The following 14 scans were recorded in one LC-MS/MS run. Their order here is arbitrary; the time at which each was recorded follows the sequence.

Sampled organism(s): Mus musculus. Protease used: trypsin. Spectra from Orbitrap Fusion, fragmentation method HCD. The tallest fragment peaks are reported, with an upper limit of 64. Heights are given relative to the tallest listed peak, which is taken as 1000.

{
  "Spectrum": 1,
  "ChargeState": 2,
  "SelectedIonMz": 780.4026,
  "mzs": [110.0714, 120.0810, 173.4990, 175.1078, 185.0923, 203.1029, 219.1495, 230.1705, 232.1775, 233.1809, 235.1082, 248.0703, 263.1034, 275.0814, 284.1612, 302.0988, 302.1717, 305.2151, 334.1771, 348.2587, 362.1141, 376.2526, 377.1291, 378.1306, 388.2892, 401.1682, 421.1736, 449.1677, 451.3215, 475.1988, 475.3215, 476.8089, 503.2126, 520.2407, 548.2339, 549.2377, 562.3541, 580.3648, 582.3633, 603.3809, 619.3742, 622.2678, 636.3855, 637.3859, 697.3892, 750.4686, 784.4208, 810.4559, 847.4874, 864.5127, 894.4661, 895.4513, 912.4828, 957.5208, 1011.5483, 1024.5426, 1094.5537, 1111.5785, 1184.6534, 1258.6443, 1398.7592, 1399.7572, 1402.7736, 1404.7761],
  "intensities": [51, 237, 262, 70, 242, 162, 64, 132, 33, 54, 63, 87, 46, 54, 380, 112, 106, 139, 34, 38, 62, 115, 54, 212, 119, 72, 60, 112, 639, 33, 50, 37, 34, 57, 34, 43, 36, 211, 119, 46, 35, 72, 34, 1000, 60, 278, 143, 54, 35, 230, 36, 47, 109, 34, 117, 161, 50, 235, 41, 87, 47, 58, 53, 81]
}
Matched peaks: 451.3215 y1 | 580.3648 y2 | 637.3859 y3 | 750.4686 y4 | 864.5127 y5 | 1024.5426 y6 | 1111.5785 y7 | 1258.6443 y8 | 203.1029 b2 | 302.1717 b3 | 562.3541 y2-H2O | 619.3742 y3-H2O | 847.4874 y5-NH3 | 1094.5537 y7-NH3 | 185.0923 b2-H2O | 284.1612 b3-H2O | 175.1078 a2 | 235.1082 int. FS | 248.0703 int. SC[+57.0215] | 275.0814 int. C[+57.0215]N | 334.1771 int. VFS | 362.1141 int. SC[+57.0215]N | 475.1988 int. SC[+57.0215]NL | 120.0810 Imm-F | 305.2151 whole tag
Candidate: TTVFSC[+57.0215]NLGEK[+304.2071]
Confidence: near certain
Eluted at 91.1 min

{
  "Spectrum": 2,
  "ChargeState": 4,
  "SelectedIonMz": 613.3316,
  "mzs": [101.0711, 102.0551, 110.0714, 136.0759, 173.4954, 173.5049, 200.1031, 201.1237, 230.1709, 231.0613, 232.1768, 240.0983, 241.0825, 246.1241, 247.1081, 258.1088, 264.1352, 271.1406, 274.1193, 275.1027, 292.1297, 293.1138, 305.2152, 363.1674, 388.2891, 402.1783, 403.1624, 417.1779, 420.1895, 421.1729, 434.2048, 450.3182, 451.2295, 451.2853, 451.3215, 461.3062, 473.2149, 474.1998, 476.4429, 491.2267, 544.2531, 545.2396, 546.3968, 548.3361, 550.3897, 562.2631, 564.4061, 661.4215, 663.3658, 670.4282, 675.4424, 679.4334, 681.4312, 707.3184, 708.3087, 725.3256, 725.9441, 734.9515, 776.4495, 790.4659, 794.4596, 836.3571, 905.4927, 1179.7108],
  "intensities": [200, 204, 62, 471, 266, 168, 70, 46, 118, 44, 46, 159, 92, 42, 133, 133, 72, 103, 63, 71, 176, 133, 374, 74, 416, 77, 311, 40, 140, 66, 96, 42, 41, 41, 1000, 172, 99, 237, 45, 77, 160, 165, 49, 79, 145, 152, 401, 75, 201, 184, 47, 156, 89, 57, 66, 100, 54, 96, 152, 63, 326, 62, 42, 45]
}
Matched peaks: 451.3215 y1 | 564.4061 y2 | 679.4334 y3 | 794.4596 y4 | 670.4282 y6++ | 734.9515 y7++ | 292.1297 b2 | 420.1895 b3 | 491.2267 b4 | 562.2631 b5 | 725.3256 b6 | 546.3968 y2-H2O | 661.4215 y3-H2O | 776.4495 y4-H2O | 725.9441 y7-H2O++ | 790.4659 y8-NH3++ | 274.1193 b2-H2O | 275.1027 b2-NH3 | 402.1783 b3-H2O | 403.1624 b3-NH3 | 473.2149 b4-H2O | 474.1998 b4-NH3 | 544.2531 b5-H2O | 545.2396 b5-NH3 | 707.3184 b6-H2O | 836.3571 b7-H2O | 101.0711 a1 | 264.1352 a2 | 200.1031 int. QA | 231.0613 int. DD | 240.0983 int. EQ-H2O | 258.1088 int. EQ | 271.1406 int. QAA | 293.1138 int. YE | 363.1674 int. YQA | 421.1729 int. YEQ | 434.2048 int. YQAA | 548.3361 int. K[+304.2071]D | 663.3658 int. K[+304.2071]DD | 675.4424 int. ELK[+304.2071] | 102.0551 Imm-E | 136.0759 Imm-Y | 305.2152 whole tag
Candidate: QYQAAYEQELK[+304.2071]DDLK[+304.2071]
Confidence: near certain
Eluted at 122.7 min

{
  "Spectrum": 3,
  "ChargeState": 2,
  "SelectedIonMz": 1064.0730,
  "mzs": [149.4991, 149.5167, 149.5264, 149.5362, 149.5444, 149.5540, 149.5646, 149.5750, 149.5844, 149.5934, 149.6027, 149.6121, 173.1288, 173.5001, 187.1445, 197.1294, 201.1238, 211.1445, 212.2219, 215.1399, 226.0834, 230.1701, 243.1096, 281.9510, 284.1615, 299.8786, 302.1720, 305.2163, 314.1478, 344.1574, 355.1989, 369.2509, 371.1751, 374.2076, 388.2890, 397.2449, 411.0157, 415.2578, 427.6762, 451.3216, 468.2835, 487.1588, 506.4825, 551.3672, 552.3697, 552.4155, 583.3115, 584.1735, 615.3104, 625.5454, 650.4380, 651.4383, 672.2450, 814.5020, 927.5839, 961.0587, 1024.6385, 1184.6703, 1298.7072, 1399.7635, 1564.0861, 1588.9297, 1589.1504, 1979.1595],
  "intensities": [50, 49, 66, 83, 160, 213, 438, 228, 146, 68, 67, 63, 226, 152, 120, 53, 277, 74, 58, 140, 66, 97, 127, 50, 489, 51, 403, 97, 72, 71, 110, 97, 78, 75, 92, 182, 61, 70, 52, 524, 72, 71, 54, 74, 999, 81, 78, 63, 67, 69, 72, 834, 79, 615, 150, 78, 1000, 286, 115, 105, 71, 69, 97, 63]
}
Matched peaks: 451.3216 y1 | 552.3697 y2 | 651.4383 y3 | 814.5020 y4 | 927.5839 y5 | 1024.6385 y6 | 1184.6703 y7 | 1298.7072 y8 | 1399.7635 y9 | 201.1238 b2 | 302.1720 b3 | 415.2578 b4 | 284.1615 b3-H2O | 397.2449 b4-H2O | 468.2835 b5-H2O | 583.3115 b6-NH3 | 173.1288 a2 | 187.1445 int. IT-CO | 197.1294 int. IT-H2O | 211.1445 int. PL | 215.1399 int. IT | 243.1096 int. NQ | 314.1478 int. ANQ | 344.1574 int. NQT | 371.1751 int. C[+57.0215]PL | 374.2076 int. PLY | 305.2163 whole tag
Candidate: SITIANQTNC[+57.0215]PLYVTK[+304.2071]
Confidence: near certain
Eluted at 134.8 min

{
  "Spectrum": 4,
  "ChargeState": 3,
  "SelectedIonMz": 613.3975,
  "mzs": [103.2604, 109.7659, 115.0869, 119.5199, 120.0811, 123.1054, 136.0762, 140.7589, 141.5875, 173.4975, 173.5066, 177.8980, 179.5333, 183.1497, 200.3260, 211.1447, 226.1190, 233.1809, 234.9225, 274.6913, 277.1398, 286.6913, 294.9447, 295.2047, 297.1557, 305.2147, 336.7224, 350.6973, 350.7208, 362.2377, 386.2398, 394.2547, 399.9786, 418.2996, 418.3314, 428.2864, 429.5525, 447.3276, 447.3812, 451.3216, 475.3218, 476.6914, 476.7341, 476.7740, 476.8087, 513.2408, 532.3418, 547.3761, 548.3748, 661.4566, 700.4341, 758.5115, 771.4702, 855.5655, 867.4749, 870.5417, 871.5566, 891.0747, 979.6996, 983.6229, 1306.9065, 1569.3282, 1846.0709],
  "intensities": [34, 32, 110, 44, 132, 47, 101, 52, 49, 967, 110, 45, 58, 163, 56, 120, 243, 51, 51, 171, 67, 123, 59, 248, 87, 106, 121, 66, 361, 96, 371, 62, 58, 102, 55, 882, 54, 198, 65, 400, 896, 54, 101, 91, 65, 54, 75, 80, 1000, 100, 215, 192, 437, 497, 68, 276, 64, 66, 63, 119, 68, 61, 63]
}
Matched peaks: 451.3216 y1 | 548.3748 y2 | 274.6913 y2++ | 661.4566 y3 | 758.5115 y4 | 855.5655 y5 | 428.2864 y5++ | 362.2377 b1 | 475.3218 b2 | 700.4341 b4 | 771.4702 b5 | 870.5417 b6 | 983.6229 b7 | 447.3276 a2 | 183.1497 int. IP-CO | 211.1447 int. IP | 226.1190 int. PQ | 297.1557 int. PQA | 305.2147 whole tag
Candidate: [+304.2071]-GIPQAVLPPLPK[+304.2071]
Confidence: near certain
Eluted at 230.7 min

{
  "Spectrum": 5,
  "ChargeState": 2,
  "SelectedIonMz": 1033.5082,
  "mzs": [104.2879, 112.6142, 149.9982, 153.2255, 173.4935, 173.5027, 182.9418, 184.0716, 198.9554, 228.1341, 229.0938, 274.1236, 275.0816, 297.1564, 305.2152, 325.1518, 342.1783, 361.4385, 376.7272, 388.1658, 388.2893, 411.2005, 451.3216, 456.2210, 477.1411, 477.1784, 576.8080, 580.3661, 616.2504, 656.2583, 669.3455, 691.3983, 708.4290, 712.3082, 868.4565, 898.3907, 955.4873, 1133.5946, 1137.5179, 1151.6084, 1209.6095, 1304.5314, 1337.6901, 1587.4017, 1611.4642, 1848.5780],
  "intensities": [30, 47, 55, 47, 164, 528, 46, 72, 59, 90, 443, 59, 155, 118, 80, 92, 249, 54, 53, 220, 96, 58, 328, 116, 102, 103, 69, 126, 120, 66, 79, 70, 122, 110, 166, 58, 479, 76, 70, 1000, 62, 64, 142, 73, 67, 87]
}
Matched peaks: 451.3216 y1 | 580.3661 y2 | 708.4290 y3 | 868.4565 y4 | 955.4873 y5 | 1151.6084 y7 | 1337.6901 y8 | 669.3455 y8++ | 229.0938 b2 | 342.1783 b3 | 456.2210 b4 | 616.2504 b5 | 691.3983 y3-NH3 | 1133.5946 y7-H2O | 325.1518 b3-NH3 | 712.3082 b6-NH3 | 898.3907 b7-NH3 | 228.1341 int. NI | 274.1236 int. C[+57.0215]L | 275.0816 int. NC[+57.0215] | 388.1658 int. INC[+57.0215] | 305.2152 whole tag
Candidate: NNINC[+57.0215]LWPVSC[+57.0215]QEK[+304.2071]
Confidence: near certain
Eluted at 141.8 min

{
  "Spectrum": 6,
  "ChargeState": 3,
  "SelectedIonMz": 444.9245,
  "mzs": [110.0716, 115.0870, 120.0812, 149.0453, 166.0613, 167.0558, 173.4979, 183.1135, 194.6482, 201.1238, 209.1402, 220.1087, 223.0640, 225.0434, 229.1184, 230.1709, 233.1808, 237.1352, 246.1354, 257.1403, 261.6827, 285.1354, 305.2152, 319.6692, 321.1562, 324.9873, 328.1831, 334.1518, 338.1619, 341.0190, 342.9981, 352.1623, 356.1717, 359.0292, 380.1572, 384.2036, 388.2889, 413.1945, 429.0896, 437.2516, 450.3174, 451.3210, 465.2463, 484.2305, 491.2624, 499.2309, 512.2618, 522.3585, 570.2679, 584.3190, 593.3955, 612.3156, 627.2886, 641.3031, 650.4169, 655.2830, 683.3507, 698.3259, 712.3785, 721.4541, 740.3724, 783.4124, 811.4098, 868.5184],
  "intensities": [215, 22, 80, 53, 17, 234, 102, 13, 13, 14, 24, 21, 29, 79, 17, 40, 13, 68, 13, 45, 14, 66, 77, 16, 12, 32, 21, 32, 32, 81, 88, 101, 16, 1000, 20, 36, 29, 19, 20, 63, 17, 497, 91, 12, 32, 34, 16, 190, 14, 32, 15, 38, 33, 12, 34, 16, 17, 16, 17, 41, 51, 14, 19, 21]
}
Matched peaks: 451.3210 y1 | 522.3585 y2 | 261.6827 y2++ | 593.3955 y3 | 650.4169 y4 | 721.4541 y5 | 868.5184 y6 | 229.1184 b2 | 465.2463 b4 | 612.3156 b5 | 683.3507 b6 | 740.3724 b7 | 811.4098 b8 | 201.1238 a2 | 437.2516 a4 | 584.3190 a5 | 712.3785 a7 | 783.4124 a8 | 352.1623 int. DVH | 356.1717 int. HFA | 384.2036 int. VHF | 413.1945 int. HFAG | 499.2309 int. DVHF | 110.0716 Imm-H | 120.0812 Imm-F | 305.2152 whole tag
Candidate: LDVHFAGAAK[+304.2071]
Confidence: near certain
Eluted at 64.9 min

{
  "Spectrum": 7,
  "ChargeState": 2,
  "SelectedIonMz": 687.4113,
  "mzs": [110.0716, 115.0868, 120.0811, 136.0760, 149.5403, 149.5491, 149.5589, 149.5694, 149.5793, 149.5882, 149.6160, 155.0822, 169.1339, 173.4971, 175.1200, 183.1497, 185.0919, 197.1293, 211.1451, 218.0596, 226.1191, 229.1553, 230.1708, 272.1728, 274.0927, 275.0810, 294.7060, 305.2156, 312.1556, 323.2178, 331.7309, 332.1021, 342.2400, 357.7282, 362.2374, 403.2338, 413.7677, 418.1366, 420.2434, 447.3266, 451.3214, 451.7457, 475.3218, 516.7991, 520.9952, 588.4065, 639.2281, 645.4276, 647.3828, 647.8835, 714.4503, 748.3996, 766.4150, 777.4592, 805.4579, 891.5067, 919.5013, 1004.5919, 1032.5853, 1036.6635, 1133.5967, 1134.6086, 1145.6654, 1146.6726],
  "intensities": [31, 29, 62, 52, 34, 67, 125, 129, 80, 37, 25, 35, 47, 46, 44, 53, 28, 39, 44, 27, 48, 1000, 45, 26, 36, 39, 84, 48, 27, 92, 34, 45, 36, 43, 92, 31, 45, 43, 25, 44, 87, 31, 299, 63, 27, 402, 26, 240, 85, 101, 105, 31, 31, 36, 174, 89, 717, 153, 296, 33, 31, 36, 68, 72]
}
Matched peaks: 229.1553 y2 | 342.2400 y3 | 362.2374 b1 | 475.3218 b2 | 588.4065 b3 | 645.4276 b4 | 805.4579 b5 | 919.5013 b6 | 1032.5853 b7 | 1145.6654 b8 | 211.1451 y2-H2O | 447.3266 a2 | 777.4592 a5 | 891.5067 a6 | 1004.5919 a7 | 218.0596 int. GC[+57.0215] | 275.0810 int. C[+57.0215]N | 332.1021 int. GC[+57.0215]N | 305.2156 whole tag | 1146.6726 b8 13C
Candidate: [+304.2071]-GLLGC[+57.0215]NIIPL
Confidence: near certain
Eluted at 319.6 min

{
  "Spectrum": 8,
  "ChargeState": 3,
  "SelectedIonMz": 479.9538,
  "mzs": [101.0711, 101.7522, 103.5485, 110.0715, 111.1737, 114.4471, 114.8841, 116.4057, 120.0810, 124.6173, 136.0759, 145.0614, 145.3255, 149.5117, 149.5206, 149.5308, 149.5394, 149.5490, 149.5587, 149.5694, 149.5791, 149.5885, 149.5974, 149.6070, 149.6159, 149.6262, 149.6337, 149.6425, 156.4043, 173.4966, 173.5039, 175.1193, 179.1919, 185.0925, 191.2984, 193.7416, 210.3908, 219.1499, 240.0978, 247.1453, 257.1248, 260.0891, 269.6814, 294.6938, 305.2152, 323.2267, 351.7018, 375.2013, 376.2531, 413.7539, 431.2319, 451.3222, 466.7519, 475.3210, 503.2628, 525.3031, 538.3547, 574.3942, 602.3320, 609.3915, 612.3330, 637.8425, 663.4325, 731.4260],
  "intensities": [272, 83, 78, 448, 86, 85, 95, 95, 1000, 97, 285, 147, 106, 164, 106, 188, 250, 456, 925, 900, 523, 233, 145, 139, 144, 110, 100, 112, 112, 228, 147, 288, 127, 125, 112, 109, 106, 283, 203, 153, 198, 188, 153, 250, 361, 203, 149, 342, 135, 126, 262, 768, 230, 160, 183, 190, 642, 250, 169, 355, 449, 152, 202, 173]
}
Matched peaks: 451.3222 y1 | 538.3547 y2 | 269.6814 y2++ | 609.3915 y3 | 247.1453 b2 | 375.2013 b3 | 503.2628 b4 | 602.3320 b5 | 219.1499 a2 | 101.0711 Imm-Q | 120.0810 Imm-F | 305.2152 whole tag
Candidate: VFQQVVQASK[+304.2071]
Confidence: near certain
Eluted at 65.7 min

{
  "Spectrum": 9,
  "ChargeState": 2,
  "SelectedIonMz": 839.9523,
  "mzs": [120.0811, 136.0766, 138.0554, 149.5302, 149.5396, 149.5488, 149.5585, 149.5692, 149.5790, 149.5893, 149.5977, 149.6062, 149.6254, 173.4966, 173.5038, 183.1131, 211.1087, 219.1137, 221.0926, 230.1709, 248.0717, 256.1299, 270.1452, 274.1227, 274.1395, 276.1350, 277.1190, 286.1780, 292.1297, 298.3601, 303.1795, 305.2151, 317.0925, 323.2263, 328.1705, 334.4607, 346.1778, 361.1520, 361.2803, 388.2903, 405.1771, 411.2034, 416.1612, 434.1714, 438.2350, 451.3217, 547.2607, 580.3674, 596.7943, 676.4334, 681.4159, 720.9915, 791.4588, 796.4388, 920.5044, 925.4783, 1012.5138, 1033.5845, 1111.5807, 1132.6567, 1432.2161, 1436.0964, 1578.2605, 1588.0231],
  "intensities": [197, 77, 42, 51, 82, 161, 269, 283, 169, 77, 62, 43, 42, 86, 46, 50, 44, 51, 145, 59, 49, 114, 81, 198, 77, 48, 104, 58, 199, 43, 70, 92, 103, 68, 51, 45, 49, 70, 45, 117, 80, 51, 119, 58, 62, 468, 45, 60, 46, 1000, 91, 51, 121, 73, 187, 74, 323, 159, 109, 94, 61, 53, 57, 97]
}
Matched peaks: 451.3217 y1 | 676.4334 y3 | 791.4588 y4 | 920.5044 y5 | 1033.5845 y6 | 1132.6567 y7 | 274.1227 b2 | 361.1520 b3 | 547.2607 b5 | 256.1299 int. SSV-H2O | 274.1395 int. SSV | 286.1780 int. SVV | 434.1714 int. C[+57.0215]SSV | 305.2151 whole tag
Candidate: LC[+57.0215]SSVVIEDPQK[+304.2071]
Confidence: near certain
Eluted at 86.2 min

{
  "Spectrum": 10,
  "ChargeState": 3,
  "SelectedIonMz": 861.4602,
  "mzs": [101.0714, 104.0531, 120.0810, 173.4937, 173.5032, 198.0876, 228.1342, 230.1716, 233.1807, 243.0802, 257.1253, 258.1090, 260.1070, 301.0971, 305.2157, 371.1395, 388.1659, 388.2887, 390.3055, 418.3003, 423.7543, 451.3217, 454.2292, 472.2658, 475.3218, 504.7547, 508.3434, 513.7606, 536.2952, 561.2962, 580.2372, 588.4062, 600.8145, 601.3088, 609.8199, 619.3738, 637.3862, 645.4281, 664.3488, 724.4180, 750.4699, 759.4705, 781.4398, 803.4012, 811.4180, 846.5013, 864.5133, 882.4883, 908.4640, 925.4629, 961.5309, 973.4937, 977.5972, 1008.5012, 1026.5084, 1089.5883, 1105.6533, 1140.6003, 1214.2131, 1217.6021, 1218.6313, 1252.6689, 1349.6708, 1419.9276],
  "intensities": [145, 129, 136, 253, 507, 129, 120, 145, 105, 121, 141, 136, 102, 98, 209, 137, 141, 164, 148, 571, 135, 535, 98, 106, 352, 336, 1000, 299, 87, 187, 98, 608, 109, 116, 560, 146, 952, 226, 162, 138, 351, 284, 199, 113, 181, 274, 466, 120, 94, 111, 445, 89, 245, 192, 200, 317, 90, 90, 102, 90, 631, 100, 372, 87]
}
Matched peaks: 451.3217 y1 | 508.3434 y2 | 637.3862 y3 | 750.4699 y4 | 864.5133 y5 | 977.5972 y6 | 1105.6533 y7 | 418.3003 b1 | 475.3218 b2 | 588.4062 b3 | 645.4281 b4 | 759.4705 b5 | 846.5013 b6 | 961.5309 b7 | 1089.5883 b8 | 1218.6313 b9 | 1349.6708 b10 | 619.3738 y3-H2O | 423.7543 y5-H2O++ | 390.3055 a1 | 228.1342 int. LN | 257.1253 int. QQ | 258.1090 int. QE | 260.1070 int. MQ | 388.1659 int. MQQ | 101.0714 Imm-Q | 104.0531 Imm-M | 305.2157 whole tag
Candidate: [+304.2071]-IGIGNSDQEMQQLNLEGK[+304.2071]
Confidence: near certain
Eluted at 197.9 min

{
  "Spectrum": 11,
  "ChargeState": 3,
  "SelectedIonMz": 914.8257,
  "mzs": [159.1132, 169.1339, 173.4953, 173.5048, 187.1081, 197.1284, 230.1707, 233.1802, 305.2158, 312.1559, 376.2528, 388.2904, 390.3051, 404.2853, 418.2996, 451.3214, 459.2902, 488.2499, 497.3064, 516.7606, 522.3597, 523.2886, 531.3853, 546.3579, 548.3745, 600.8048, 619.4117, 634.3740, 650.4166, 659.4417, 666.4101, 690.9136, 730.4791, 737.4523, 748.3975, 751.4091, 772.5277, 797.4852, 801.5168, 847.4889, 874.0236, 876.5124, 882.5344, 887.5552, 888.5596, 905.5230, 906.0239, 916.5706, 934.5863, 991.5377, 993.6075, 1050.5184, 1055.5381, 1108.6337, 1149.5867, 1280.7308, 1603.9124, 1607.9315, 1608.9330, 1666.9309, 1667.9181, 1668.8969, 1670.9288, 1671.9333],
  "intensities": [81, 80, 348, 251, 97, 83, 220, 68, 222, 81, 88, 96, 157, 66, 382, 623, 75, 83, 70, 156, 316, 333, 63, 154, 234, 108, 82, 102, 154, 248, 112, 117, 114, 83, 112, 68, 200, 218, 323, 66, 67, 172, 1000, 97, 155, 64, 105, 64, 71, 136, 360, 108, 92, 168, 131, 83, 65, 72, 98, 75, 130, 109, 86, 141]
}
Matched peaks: 451.3214 y1 | 522.3597 y2 | 650.4166 y3 | 797.4852 y4 | 993.6075 y6 | 497.3064 y6++ | 1108.6337 y7 | 376.2528 b1 | 523.2886 b2 | 748.3975 b4 | 1050.5184 b8 | 1149.5867 b9 | 459.2902 b2-CH4SO | 312.1559 int. VDP | 305.2158 whole tag
Candidate: [+304.2071]-AM[+15.9949]PQSGTGVSVEAVDPVFQAK[+304.2071]
Confidence: near certain
Eluted at 185.2 min

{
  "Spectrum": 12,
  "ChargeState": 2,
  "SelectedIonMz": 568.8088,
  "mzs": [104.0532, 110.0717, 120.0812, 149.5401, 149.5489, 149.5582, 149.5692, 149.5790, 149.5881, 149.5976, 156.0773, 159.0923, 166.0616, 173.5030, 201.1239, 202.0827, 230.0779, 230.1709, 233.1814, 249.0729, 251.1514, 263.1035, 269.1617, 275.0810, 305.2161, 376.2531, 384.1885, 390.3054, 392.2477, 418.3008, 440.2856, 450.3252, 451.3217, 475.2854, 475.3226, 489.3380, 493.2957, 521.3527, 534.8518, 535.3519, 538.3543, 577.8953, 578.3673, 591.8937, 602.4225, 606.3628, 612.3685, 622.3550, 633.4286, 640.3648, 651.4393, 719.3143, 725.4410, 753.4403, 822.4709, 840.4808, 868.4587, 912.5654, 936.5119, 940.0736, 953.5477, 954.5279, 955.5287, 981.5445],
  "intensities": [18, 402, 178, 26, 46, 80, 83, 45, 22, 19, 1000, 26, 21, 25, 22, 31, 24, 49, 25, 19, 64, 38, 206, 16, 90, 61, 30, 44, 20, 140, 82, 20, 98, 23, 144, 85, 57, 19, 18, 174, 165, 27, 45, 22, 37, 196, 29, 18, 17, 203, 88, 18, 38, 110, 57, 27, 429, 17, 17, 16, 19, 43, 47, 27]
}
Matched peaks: 156.0773 y1 | 269.1617 y2 | 384.1885 y3 | 719.3143 y6 | 418.3008 b1 | 475.3226 b2 | 606.3628 b3 | 868.4587 b5 | 981.5445 b6 | 251.1514 y2-H2O | 390.3054 a1 | 578.3673 a3 | 953.5477 a6 | 263.1035 int. FD | 104.0532 Imm-M | 110.0717 Imm-H | 120.0812 Imm-F | 305.2161 whole tag
Candidate: [+304.2071]-LGMFDLH
Confidence: near certain
Eluted at 193.7 min

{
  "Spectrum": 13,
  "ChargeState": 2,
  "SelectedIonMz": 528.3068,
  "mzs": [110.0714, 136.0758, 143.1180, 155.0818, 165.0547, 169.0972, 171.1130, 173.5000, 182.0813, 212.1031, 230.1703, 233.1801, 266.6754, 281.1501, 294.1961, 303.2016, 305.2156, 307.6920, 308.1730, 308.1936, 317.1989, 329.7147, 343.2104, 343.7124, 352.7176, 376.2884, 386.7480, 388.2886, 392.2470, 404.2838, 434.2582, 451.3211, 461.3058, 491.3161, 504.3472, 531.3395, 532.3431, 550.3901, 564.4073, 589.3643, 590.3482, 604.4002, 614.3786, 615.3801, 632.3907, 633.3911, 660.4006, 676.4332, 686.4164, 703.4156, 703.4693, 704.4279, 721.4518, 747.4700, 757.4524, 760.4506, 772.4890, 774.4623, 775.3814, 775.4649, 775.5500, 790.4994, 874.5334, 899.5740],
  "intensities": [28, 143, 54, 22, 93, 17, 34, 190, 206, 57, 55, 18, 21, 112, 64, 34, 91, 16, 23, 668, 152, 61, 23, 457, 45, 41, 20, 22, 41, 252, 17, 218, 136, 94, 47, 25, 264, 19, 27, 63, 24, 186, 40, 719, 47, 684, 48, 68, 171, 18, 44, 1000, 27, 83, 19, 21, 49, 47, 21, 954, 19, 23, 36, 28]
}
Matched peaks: 182.0813 y1 | 281.1501 y2 | 404.2838 b1 | 461.3058 b2 | 532.3431 b3 | 633.3911 b4 | 704.4279 b5 | 775.4649 b6 | 874.5334 b7 | 615.3801 b4-H2O | 686.4164 b5-H2O | 757.4524 b6-H2O | 376.2884 a1 | 504.3472 a3 | 676.4332 a5 | 747.4700 a6 | 143.1180 int. AV-CO | 171.1130 int. AV | 136.0758 Imm-Y | 305.2156 whole tag
Candidate: [+304.2071]-VGATAAVY
Confidence: near certain
Eluted at 107.3 min

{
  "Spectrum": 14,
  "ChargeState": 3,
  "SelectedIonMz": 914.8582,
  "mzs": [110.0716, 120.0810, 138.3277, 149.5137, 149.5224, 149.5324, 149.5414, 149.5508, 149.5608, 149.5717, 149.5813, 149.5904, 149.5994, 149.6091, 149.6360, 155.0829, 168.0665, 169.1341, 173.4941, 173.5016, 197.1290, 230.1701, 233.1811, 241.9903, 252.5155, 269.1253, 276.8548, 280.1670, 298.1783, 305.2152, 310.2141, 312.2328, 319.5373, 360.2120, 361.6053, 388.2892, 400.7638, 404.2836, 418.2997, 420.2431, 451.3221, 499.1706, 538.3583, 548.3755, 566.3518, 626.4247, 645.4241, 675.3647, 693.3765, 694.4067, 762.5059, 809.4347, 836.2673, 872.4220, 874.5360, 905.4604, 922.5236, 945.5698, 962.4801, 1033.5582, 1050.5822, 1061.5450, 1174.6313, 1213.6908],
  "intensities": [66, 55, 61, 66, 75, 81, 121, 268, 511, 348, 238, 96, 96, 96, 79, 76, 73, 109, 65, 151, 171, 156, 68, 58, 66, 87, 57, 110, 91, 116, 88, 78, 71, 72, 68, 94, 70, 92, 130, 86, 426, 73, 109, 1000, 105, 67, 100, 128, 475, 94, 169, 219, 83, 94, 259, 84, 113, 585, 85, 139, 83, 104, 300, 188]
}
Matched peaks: 451.3221 y1 | 566.3518 y2 | 694.4067 y3 | 809.4347 y4 | 922.5236 y5 | 1050.5822 y6 | 418.2997 b1 | 645.4241 b4 | 874.5360 b6 | 945.5698 b7 | 1213.6908 b10 | 1033.5582 y6-NH3 | 269.1253 int. PGN | 310.2141 int. PVL | 305.2152 whole tag
Candidate: [+304.2071]-LGGLTQAPGNPVLAVQIN[+0.9840]QDK[+304.2071]
Confidence: very likely
Eluted at 258.3 min